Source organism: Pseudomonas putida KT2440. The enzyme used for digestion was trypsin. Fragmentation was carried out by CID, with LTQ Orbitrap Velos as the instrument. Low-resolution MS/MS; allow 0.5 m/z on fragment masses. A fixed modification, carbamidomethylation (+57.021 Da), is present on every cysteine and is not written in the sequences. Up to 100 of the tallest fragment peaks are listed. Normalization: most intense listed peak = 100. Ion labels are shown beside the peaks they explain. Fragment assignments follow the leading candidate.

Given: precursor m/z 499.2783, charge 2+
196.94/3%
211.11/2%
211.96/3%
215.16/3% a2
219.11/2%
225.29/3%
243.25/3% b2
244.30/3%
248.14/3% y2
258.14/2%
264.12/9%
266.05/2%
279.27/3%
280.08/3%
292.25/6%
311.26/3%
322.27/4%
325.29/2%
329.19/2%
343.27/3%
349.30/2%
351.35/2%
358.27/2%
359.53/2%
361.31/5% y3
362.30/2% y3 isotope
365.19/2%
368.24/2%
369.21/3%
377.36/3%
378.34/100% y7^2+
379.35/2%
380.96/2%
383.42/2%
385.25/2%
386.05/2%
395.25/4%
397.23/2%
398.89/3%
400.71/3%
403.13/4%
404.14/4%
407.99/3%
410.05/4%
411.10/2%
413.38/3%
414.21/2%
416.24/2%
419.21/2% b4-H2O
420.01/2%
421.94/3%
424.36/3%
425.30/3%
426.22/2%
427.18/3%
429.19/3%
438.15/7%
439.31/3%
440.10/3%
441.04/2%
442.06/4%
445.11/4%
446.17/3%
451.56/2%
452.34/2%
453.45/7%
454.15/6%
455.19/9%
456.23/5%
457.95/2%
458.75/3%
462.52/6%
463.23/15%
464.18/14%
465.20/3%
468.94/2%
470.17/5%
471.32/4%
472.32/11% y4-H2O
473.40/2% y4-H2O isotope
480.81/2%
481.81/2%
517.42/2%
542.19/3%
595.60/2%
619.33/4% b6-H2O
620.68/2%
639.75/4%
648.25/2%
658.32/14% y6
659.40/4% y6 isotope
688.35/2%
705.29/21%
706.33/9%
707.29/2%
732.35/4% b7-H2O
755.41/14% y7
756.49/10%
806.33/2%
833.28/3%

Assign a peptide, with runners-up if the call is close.
ELPPAELTK
How sure: highly likely
Other possibilities: none in contention

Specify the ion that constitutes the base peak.
The ion at m/z 378.34 is y7^2+, corresponding to the last 7 residues (PPAELTK), charge 2+.

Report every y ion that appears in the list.
y2, y3, y6 and y7.

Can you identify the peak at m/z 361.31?
The identity of the m/z 361.31 peak is y3: the last 3 residues (LTK), charge 1+.